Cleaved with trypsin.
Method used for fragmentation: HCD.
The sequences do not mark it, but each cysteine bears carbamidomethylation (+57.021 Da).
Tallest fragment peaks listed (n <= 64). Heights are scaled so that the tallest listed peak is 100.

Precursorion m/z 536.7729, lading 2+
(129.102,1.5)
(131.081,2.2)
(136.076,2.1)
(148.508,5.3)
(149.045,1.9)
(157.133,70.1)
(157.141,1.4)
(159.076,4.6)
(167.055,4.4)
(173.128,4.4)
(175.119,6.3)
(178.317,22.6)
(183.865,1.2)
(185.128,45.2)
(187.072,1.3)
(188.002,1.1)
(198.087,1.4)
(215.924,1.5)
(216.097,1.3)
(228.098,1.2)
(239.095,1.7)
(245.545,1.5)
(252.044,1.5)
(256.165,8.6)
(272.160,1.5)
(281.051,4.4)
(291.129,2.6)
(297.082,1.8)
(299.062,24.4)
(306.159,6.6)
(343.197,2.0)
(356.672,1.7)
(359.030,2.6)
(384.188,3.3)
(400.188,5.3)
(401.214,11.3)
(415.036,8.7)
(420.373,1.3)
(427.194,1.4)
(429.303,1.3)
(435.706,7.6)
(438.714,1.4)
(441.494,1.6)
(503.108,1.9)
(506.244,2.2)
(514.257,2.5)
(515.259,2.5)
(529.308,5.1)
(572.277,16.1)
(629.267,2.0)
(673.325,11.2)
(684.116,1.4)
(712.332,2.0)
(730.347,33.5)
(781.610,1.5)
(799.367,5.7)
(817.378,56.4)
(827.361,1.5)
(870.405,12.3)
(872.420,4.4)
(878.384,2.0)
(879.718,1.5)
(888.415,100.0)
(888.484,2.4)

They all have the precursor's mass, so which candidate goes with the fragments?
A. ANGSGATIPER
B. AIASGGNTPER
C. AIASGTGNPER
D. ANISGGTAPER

Which one? C, AIASGTGNPER. Counting the matched b and y ions gives 2 for A, 9 for B, 11 for C and 2 for D.

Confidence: 99%
What each peak is: {"131.081": "int. AS-CO", "157.133": "a2", "159.076": "int. AS", "175.119": "y1", "185.128": "b2", "198.087": "int. ASG-H2O", "216.097": "int. ASG", "256.165": "b3", "272.160": "int. IAS", "343.197": "b4", "356.672": "y7-H2O++", "384.188": "y3-NH3", "400.188": "y8-H2O++", "401.214": "y3", "435.706": "y9-H2O++", "515.259": "y4", "572.277": "y5", "673.325": "y6", "712.332": "y7-H2O", "730.347": "y7", "799.367": "y8-H2O", "817.378": "y8", "870.405": "y9-H2O", "888.415": "y9"}